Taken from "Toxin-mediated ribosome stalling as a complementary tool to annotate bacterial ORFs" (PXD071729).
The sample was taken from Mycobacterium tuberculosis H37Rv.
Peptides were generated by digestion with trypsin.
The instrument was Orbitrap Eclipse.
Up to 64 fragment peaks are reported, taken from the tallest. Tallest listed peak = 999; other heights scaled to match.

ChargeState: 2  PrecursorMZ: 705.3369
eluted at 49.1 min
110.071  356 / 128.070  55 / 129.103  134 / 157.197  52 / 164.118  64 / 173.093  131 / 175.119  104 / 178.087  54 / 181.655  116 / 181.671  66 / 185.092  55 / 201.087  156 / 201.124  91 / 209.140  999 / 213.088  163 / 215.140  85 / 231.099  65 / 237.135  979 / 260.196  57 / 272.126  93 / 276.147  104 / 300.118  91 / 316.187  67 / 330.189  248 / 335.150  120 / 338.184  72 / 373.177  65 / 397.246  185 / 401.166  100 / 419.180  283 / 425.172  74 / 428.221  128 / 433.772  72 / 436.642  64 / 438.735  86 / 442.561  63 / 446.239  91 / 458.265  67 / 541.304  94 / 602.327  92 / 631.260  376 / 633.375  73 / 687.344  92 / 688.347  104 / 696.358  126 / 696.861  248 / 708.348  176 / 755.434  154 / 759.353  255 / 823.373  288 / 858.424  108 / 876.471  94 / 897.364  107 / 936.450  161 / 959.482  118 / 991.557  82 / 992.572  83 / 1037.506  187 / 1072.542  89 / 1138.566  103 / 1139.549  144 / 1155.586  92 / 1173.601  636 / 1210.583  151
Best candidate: AEATTLDSNQGFR
P(correct): 90%
PTMs: none; Formula: C58H92N18O23; Monoisotopic mass: 1408.6583 Da; Precursor error: +0.7 ppm; Share of listed intensity explained: 15%; Bonds covered: 7 of 12; Protein: Uncharacterized protein Rv2667 (Rv2667, P9WPC7); Position in protein: 85-97; Taxon: Mycobacterium tuberculosis
What each peak is: a2 at 173.093, y1 at 175.119, b2 at 201.087, b3 at 272.126, b4 at 373.177, y6 at 708.348, y7 at 823.373, y8 at 936.450, y9 at 1037.506, y10 at 1138.566
Probable co-eluting peptide: HVTLTVKPDPDST (2+, m/z 705.37): b2 at 237.135, b3 at 338.184, y4 at 419.180, y6 at 631.260, y7 at 759.353, y8 at 858.424, b9 at 991.557, y11 at 1173.601